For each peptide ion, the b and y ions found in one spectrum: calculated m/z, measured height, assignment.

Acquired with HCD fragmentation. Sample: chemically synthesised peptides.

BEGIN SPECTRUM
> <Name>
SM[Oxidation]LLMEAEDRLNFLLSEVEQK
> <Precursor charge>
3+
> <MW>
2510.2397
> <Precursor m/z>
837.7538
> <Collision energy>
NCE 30
#m/z	Abund [%]	label
147.113	6	y1+
235.075	100	b2+
275.171	17	y2+
348.159	82	b3+
404.214	11	y3+
461.243	15	b4+
503.282	13	y4+
592.283	4	b5+
632.325	6	y5+
710.334	4	b12++
719.357	23	y6+
738.414	7	y12++
783.868	3	b13++
795.928	10	y13++
832.441	20	y7+
860.449	9	y14++
895.968	27	y15++
896.952	6	b15++
945.525	9	y8+
960.489	40	y16++
1026.009	77	y17++
1082.551	42	y18++
1092.594	4	y9+
1139.093	43	y19++
1206.636	3	y10+
1419.661	1	b12+
1475.822	1	y12+
END SPECTRUM

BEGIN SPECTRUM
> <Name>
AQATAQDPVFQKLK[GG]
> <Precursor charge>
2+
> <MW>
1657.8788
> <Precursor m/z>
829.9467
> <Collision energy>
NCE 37
#m/z	Abund [%]	label
200.103	100	b2+
261.156	48	y1+
271.140	36	b3+
372.188	11	b4+
374.240	25	y2+
443.225	4	b5+
502.335	52	y3+
630.393	13	y4+
777.462	25	y5+
973.583	53	y7+
1088.610	9	y8+
1287.706	6	y10+
END SPECTRUM

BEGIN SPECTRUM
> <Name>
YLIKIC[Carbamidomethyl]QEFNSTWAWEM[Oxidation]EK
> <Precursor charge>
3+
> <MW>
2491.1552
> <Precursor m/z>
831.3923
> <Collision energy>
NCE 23
#m/z	Abund [%]	label
277.155	40	b2+
552.233	40	y4+
698.850	20	b11++
738.313	80	y5+
809.350	100	y6+
877.932	20	b14++
995.429	60	y7+
1096.477	20	y8+
END SPECTRUM

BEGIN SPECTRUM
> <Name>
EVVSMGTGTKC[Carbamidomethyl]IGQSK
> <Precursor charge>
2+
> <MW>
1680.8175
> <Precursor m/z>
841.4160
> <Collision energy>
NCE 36
#m/z	Abund [%]	label
147.113	14	y1+
229.118	100	b2+
234.145	32	y2+
328.187	24	b3+
415.219	14	b4+
419.225	39	y4+
532.309	21	y5+
540.279	4	y10++
568.790	14	y11++
634.310	16	y12++
677.826	22	y13++
692.340	39	y6+
727.361	18	y14++
820.435	16	y7+
921.482	7	y8+
978.504	33	y9+
1079.551	17	y10+
1136.573	54	y11+
1267.613	14	y12+
1354.645	33	y13+
END SPECTRUM

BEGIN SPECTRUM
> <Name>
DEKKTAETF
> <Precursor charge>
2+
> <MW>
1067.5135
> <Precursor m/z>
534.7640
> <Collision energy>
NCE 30
#m/z	Abund [%]	label
166.086	78	y1+
245.077	41	b2+
267.134	100	y2+
412.729	31	y7++
452.225	66	b8++
477.251	50	y8++
602.314	16	b5+
696.356	30	y6+
802.394	67	b7+
824.451	47	y7+
903.442	25	b8+
END SPECTRUM

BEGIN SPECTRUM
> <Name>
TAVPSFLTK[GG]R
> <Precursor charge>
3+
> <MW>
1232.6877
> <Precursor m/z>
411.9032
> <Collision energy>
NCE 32
#m/z	Abund [%]	label
173.092	44	b2+
175.119	16	y1+
259.656	2	y3++
272.160	13	b3+
316.198	2	y4++
369.213	1	b4+
417.257	20	y2+
456.245	2	b5+
481.775	16	y7++
518.305	100	y3+
603.314	3	b6+
631.389	46	y4+
778.457	25	y5+
865.489	34	y6+
962.542	6	y7+
END SPECTRUM

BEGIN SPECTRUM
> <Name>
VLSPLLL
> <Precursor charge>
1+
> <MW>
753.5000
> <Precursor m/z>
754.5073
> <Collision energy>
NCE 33
#m/z	Abund [%]	label
213.160	23	b2+
245.186	41	y2+
300.192	22	b3+
397.245	15	b4+
455.323	100	y4+
510.329	39	b5+
542.355	23	y5+
623.413	17	b6+
END SPECTRUM

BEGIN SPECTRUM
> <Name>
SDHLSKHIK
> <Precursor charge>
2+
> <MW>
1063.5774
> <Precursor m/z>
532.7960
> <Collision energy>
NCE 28
#m/z	Abund [%]	label
147.113	20	y1+
260.197	21	y2+
340.125	32	b3+
397.256	17	y3+
431.767	100	y7++
453.209	20	b4+
459.743	38	b8++
612.383	39	y5+
668.336	6	b6+
725.467	29	y6+
805.395	6	b7+
918.479	9	b8+
END SPECTRUM

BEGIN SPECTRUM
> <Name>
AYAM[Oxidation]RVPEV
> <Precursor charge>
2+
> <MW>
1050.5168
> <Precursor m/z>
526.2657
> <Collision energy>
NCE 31
#m/z	Abund [%]	label
118.086	11	y1+
235.108	43	b2+
306.145	8	b3+
344.182	62	y3+
354.679	6	b6++
403.205	3	b7++
409.215	5	y7++
467.726	4	b8++
490.747	4	y8++
599.351	13	y5+
609.281	33	b5+
708.350	49	b6+
746.387	25	y6+
805.403	8	b7+
817.424	100	y7+
934.445	11	b8+
980.487	4	y8+
END SPECTRUM

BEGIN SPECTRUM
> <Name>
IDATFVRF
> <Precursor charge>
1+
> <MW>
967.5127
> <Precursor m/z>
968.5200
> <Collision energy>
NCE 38
#m/z	Abund [%]	label
229.118	11	b2+
300.155	23	b3+
322.187	7	y2+
401.203	11	b4+
421.256	5	y3+
548.271	7	b5+
568.324	3	y4+
647.340	2	b6+
669.372	2	y5+
740.409	100	y6+
803.441	8	b7+
855.436	1	y7+
END SPECTRUM

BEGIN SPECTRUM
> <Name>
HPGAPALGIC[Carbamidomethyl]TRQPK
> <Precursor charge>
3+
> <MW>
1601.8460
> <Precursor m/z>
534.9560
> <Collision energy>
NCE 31
#m/z	Abund [%]	label
147.113	6	y1+
235.119	45	b2+
244.166	13	y2+
363.178	5	b4+
395.205	12	y6++
451.747	5	y7++
480.258	10	y8++
531.267	14	b6+
536.800	7	y9++
572.319	2	y10++
620.845	53	y11++
629.373	11	y5+
656.364	13	y12++
680.351	2	b13++
684.874	47	y13++
701.373	16	b8+
728.878	6	b14++
733.401	100	y14++
789.404	36	y6+
902.488	7	y7+
959.509	25	y8+
1072.593	5	y9+
1240.683	2	y11+
END SPECTRUM

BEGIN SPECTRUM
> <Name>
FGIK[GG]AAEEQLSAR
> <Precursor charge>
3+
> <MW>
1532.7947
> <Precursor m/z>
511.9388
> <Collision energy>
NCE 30
#m/z	Abund [%]	label
175.119	19	y1+
205.097	16	b2+
223.640	4	y4++
246.156	13	y2+
287.669	3	y5++
318.181	5	b3+
333.188	99	y3+
351.700	2	b6++
352.190	2	y6++
416.222	5	b7++
446.272	100	y4+
480.743	8	b8++
560.319	13	b4+
574.331	69	y5+
608.818	15	y10++
631.356	13	b5+
665.360	4	y11++
693.870	4	y12++
702.393	22	b6+
703.373	46	y6+
831.436	20	b7+
832.416	29	y7+
903.453	14	y8+
960.479	8	b8+
974.490	18	y9+
1088.537	6	b9+
END SPECTRUM

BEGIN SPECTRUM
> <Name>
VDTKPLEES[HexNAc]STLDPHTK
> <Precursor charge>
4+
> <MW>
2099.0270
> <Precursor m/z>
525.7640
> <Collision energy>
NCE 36
#m/z	Abund [%]	label
147.113	4	y1+
215.103	16	b2+
241.640	1	y4++
248.160	9	y2+
385.219	9	y3+
482.272	100	y4+
597.299	12	y5+
654.382	3	b6+
710.383	10	y6+
783.425	5	b7+
811.431	11	y7+
898.463	10	y8+
912.467	4	b8+
1317.617	3	y10+
END SPECTRUM

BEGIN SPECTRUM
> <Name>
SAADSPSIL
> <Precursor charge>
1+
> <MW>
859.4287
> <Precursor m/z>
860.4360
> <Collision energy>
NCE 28
#m/z	Abund [%]	label
159.076	3	b2+
230.114	3	b3+
245.186	9	y2+
332.218	3	y3+
345.140	7	b4+
429.271	100	y4+
432.173	24	b5+
516.303	14	y5+
529.225	6	b6+
616.257	11	b7+
631.330	1	y6+
702.367	2	y7+
729.341	19	b8+
END SPECTRUM